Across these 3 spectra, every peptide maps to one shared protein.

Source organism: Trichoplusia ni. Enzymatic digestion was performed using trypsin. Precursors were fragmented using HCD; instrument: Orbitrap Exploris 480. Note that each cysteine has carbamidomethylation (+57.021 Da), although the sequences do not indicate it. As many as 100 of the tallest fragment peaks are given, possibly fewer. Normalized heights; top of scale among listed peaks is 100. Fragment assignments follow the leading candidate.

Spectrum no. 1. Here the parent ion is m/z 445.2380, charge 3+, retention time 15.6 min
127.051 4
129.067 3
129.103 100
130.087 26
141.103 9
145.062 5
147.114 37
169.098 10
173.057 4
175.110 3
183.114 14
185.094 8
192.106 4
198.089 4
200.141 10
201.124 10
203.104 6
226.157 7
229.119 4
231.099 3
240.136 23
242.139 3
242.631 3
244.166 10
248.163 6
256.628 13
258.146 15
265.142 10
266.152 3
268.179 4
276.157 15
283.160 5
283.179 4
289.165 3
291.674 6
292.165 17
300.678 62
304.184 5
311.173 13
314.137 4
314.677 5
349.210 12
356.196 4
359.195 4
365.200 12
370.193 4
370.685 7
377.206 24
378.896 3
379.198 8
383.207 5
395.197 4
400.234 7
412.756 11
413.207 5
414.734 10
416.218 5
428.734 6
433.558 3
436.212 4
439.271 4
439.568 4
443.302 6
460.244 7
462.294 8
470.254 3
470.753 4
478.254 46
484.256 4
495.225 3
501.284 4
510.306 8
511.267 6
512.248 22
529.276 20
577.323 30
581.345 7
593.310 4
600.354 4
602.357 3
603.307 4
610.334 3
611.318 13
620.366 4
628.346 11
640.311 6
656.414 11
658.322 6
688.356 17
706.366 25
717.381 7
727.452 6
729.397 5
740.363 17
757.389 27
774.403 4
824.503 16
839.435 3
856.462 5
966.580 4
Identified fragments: y1 at 147.114, y2 at 276.157, y3 at 377.206, y4 at 478.254, y5 at 577.323, y5(2+) at 289.165, y6 at 706.366, y10(2+) at 603.307, b3 at 400.234, b4 at 529.276, b4(2+) at 265.142, b5 at 628.346, b5(2+) at 314.677, b6 at 757.389, b6(2+) at 379.198, b7 at 856.462, b7(2+) at 428.734, y1-18 at 129.103, y1-17 at 130.087, y2-18 at 258.146, y3-18 at 359.195, y4-18 at 460.244, y6-18 at 688.356, b2-17 at 268.179, b3-17 at 383.207, b3-17(2+) at 192.106, b4-18 at 511.267, b4-17 at 512.248, b4-17(2+) at 256.628, b5-18 at 610.334, b5-17 at 611.318, b6-17 at 740.363, b6-18(2+) at 370.193, b6-17(2+) at 370.685, b7-17 at 839.435, b8-18(2+) at 470.254, a4 at 501.284, a5 at 600.354, a6 at 729.397, prec-17(3+) at 439.568, int(TT-28) at 175.110, int(VT-18) at 183.114, int(TT-18) at 185.094, int(VT) at 201.124, int(TT) at 203.104, int(EV) at 229.119, int(TE) at 231.099
Possible identities:
1. KRDEVEVTTEK: 99%

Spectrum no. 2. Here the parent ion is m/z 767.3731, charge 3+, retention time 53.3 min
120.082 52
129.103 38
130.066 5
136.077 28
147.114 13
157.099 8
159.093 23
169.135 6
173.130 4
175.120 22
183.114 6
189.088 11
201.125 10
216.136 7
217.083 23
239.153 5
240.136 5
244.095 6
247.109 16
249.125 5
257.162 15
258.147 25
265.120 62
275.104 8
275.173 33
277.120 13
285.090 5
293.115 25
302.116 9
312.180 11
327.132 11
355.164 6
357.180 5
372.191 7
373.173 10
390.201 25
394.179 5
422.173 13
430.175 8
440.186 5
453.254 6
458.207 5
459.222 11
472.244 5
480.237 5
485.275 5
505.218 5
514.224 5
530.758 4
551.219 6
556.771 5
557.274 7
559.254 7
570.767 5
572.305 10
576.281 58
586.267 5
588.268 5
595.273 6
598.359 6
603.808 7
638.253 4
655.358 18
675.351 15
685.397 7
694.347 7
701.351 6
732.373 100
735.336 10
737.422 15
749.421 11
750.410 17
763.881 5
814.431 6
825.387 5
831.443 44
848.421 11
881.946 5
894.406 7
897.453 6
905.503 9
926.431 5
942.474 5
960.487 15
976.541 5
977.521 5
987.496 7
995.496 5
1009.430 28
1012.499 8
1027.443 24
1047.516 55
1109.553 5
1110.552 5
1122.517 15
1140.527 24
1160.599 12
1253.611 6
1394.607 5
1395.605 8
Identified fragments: y1 at 147.114, y2 at 275.173, y3 at 390.201, y4 at 576.281, y5 at 675.351, y6 at 732.373, y7 at 831.443, y8 at 960.487, y9 at 1047.516, y10 at 1160.599, b2 at 293.115, b3 at 440.186, b8 at 1027.443, b8(2+) at 514.224, b9 at 1140.527, b9(2+) at 570.767, b10 at 1253.611, y1-18 at 129.103, y2-18 at 257.162, y2-17 at 258.147, y3-18 at 372.191, y3-17 at 373.173, y4-17 at 559.254, y8-18 at 942.474, y14-17(2+) at 814.431, b2-18 at 275.104, b3-18 at 422.173, b4-18 at 551.219, b5-18 at 638.253, b7-18 at 894.406, b8-18 at 1009.430, b8-18(2+) at 505.218, b9-18 at 1122.517, a2 at 265.120, int(VG) at 157.099, int(LS-28) at 173.130, int(LS-18) at 183.114, int(ES-28) at 189.088, int(LS) at 201.125, int(SK) at 216.136, int(ES) at 217.083, int(QD) at 244.095, int(FE-28) at 249.125, int(FE) at 277.120, int(WD) at 302.116, int(QDL) at 357.180, int(WDQ) at 430.175, int(GVWD) at 458.207, int(SKQD) at 459.222, int(KQDL) at 485.275, Imm-F at 120.082, Imm-Y at 136.077, Imm-W at 159.093
Possible identities:
1. EYFESKQDLLSEVGVWDQK: 99%

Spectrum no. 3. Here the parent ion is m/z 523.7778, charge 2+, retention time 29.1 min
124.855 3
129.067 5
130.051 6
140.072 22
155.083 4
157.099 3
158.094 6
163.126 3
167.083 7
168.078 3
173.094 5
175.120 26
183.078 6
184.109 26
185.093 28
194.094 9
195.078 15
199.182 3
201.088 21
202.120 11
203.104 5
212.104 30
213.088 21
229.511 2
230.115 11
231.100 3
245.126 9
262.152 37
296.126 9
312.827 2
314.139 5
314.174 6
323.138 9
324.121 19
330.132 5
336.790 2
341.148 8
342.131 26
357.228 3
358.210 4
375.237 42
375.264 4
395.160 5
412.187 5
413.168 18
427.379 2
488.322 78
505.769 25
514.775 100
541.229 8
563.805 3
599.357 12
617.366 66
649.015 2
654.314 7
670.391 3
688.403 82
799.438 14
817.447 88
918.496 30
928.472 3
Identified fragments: y1 at 175.120, y2 at 262.152, y3 at 375.237, y4 at 488.322, y5 at 617.366, y6 at 688.403, y7 at 817.447, y8 at 918.496, b2 at 230.115, y1-17 at 158.094, y2-17 at 245.126, y3-18 at 357.228, y3-17 at 358.210, y5-18 at 599.357, y6-18 at 670.391, y7-18 at 799.438, b2-18 at 212.104, b2-17 at 213.088, b3-18 at 341.148, b3-17 at 342.131, b4-18 at 412.187, b4-17 at 413.168, b5-18 at 541.229, b6-18 at 654.314, a2 at 202.120, prec-18(2+) at 514.775, int(EA-28) at 173.094, int(EA-18) at 183.078, int(EA) at 201.088, int(TE-28) at 203.104, int(TE) at 231.100, int(AEL) at 314.174, int(EAE) at 330.132
Possible identities:
1. QTEAELLSR: 99%

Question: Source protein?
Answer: Small ribosomal subunit protein mS31 (LOC113501796, A0A7E5WDV3).

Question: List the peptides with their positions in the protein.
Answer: KRDEVEVTTEK (84-94), QTEAELLSR (116-124), EYFESKQDLLSEVGVWDQK (338-356).

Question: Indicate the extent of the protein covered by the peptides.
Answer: Together they cover 39 out of 366 residues (11%).